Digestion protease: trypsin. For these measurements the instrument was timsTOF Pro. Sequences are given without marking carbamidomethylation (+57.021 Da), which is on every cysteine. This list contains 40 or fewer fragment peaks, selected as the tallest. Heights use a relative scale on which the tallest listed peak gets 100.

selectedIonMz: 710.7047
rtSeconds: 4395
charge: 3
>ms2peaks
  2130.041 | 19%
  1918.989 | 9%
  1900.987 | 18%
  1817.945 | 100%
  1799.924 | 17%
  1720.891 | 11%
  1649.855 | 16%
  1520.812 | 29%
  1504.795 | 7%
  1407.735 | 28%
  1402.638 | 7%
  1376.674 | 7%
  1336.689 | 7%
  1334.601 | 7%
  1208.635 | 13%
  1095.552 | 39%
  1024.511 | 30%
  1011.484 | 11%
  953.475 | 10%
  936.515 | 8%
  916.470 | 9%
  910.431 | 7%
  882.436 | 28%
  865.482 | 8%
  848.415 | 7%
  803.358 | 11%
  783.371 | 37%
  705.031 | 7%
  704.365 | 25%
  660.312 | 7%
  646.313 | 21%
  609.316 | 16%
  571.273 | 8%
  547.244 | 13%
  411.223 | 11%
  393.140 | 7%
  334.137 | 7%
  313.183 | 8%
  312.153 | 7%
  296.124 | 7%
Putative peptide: NPTPAELAQLAAAVHVEENR (99%)
Molecular formula: C91H148N28O31
Mass error: +2.7 ppm
Share of listed intensity explained: 74%
Bond coverage: 15 of 19
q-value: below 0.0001
Observed mass: 2129.092 Da
Assignments:
  296.124 b3-17
  411.223 internal-PAEL
  547.244 y4
  646.313 y5
  704.365 y13^2+
  705.031 precursor-17^3+
  783.371 y6
  882.436 y7
  953.475 y8
  1024.511 y9
  1095.552 y10
  1208.635 y11
  1336.689 y12
  1407.735 y13
  1520.812 y14
  1649.855 y15
  1720.891 y16
  1799.924 y17-18
  1817.945 y17
  1900.987 y18-18
  1918.989 y18